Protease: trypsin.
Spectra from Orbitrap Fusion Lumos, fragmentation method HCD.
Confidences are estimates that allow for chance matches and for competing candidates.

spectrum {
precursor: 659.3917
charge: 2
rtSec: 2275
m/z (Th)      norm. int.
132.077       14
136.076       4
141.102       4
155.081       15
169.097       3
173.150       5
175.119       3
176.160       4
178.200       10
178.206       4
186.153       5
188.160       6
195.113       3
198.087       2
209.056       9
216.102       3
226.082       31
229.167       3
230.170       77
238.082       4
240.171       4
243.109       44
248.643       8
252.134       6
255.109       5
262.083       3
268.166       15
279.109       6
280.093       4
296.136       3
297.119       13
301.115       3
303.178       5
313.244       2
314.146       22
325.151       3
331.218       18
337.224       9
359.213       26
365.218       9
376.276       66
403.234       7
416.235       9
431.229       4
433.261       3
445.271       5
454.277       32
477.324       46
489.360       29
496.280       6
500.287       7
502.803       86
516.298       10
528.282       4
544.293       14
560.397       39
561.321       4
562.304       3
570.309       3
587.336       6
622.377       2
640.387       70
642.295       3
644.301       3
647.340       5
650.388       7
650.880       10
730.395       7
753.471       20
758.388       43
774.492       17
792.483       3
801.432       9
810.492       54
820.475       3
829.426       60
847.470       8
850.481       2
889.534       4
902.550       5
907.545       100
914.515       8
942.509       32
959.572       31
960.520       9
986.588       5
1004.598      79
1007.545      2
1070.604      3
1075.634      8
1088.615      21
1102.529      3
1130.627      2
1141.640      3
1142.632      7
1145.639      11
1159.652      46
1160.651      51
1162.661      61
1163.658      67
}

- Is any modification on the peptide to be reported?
  Yep: a TMT 6/10/11-plex tag on the N-terminus and a TMT 6/10/11-plex tag on K8.

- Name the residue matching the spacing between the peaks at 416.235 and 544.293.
  The residue matching the gap of 128.058 is glutamine (Q), residue mass 128.059.

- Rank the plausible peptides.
  (+229.16)-EGQDVALK(+229.16)
ID confidence: 95%

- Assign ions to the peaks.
  230.170 tag ion
301.115 int(GQD)
331.218 a1
359.213 b1
376.276 y1
416.235 b2
489.360 y2
516.298 a3
544.293 b3
560.397 y3
642.295 b4-NH3
650.388 precursor-H2O²⁺
650.880 precursor-NH3²⁺
730.395 a5
758.388 b5
774.492 y5
801.432 a6
829.426 b6
902.550 y6
914.515 a7
942.509 b7
959.572 y7

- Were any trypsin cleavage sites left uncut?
  None were missed.

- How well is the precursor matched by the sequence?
  The theoretical m/z is 659.3926, which gives an error of -1.3 ppm.

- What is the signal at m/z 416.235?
  At m/z 416.235 the ion is b2, which denotes the first 2 residues (EG), charge 1+.